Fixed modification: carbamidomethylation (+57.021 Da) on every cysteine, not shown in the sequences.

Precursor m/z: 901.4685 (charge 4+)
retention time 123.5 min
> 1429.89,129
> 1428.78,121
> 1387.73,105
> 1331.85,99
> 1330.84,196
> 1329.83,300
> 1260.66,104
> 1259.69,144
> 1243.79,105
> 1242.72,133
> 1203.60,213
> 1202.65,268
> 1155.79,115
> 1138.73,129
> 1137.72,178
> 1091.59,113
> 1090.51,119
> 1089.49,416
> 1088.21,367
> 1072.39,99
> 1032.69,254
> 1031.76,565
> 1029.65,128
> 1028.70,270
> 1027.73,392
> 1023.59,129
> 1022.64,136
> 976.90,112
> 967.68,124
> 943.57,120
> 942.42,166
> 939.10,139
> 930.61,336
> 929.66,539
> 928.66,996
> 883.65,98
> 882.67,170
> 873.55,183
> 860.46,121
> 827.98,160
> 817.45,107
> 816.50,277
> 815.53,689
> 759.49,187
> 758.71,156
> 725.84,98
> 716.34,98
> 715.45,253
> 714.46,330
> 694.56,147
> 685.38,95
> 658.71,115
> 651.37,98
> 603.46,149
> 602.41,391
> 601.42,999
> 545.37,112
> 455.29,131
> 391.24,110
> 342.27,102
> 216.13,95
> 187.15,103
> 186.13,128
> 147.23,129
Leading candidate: TPELRDDDFLGGAECSLGQIVSSQVLTLPLMLK
Match probability: 99%
Runners-up: none in contention
Modifications: only the fixed ones | Chemical formula: C157H260N40O52S2 | Mass error: +2.1 ppm | Matched intensity: 73% | Protein match: Copine-1 (CPNE1, Q99829) | Location: 85-117 | Order taken from the database: T1-D8, G12-A13, E14-S16, P29-L30, M31-L32
Fragment annotation: y5 = 601.42, y8 = 928.66, y7 = 815.53, b19 2+ = 1031.76, y8 M+1 = 929.66, b9 = 1089.49, y9 = 1027.73, y5 M+1 = 602.41, b20 2+ = 1088.21, y6 = 714.46, y12 = 1329.83, y7 M+1 = 816.50, y9 M+1 = 1028.70, b10 = 1202.65, b10 M+1 = 1203.60, y12 M+1 = 1330.84, b16-H2O 2+ = 873.55, b21 2+ or y10-H2O = 1137.72, b16 2+ = 882.67, b8 = 942.42, b13 2+ = 694.56, b11 = 1259.69, b17 2+ = 939.10, b19-H2O 2+ = 1022.64, y11 = 1242.72, y13 M+1 = 1429.89, y1 = 147.23, b18 2+ = 967.68, y13 = 1428.78, b8 M+1 = 943.57, b9 M+1 = 1090.51, y10 = 1155.79, b9 2+ = 545.37, y3 = 391.24, y11 M+1 = 1243.79, b13 = 1387.73, b11 M+1 = 1260.66

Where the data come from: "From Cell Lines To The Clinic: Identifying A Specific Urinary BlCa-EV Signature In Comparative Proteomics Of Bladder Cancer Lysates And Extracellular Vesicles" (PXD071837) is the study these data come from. The sample derives from Homo sapiens. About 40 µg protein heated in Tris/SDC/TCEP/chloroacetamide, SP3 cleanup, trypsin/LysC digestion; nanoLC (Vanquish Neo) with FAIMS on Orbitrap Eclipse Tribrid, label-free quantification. enzyme=trypsin. Instrument: Orbitrap Eclipse; fragmentation: HCD. The fragment scans are low resolution (about ±0.5 m/z).